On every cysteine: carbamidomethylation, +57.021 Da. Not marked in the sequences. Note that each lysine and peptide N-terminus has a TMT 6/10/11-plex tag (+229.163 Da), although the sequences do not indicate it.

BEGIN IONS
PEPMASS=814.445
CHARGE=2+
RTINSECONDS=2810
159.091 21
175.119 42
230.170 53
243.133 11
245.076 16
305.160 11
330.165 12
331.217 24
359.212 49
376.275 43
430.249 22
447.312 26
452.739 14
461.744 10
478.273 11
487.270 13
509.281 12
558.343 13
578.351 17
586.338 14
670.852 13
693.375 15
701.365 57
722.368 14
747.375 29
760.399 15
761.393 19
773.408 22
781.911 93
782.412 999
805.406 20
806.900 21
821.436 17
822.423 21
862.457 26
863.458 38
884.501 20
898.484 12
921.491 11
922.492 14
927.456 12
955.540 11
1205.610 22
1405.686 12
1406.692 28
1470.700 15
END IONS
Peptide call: ILDQGQAGDNVGVL - tentative, 60%
Interpreted peaks: 230.170 = cleaved tag, 884.501 = b6, 955.540 = b7

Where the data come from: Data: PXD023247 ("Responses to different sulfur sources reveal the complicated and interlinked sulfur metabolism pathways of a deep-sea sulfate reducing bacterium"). Sample: Oceanidesulfovibrio marinus. Digested with trypsin. Spectra were acquired by HCD fragmentation; the instrument was Q Exactive Plus.